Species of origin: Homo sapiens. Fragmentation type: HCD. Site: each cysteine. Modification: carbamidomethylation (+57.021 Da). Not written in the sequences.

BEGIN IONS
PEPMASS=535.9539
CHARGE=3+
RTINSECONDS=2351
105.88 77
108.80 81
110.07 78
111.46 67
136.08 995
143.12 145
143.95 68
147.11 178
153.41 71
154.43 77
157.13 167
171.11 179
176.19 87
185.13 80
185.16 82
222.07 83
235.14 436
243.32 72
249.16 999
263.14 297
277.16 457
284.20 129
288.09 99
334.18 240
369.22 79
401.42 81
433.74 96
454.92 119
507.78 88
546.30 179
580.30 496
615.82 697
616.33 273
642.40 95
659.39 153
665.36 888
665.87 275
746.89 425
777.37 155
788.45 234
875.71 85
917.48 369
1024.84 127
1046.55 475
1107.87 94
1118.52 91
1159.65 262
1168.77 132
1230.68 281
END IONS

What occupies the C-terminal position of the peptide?
Lysine (K)

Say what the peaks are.
y(1) +K 147.11
y(4) +ERN 546.30
y(7) +EEI 917.48
y(9)^2 +LE 580.30
y(10)^2 +A 615.82
y(11)^2 +V 665.36
y(12)^2 +Y 746.89
b(2) +IY 277.16
a(2) 249.16
internal VA-28 143.12
internal AL-28 157.13
internal VA 171.11
internal AL 185.13
internal YV-28 235.14
internal YV 263.14
internal VAL 284.20
internal YVA 334.18
imm. Y 136.08

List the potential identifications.
* IYVALEEEIERNK (99%)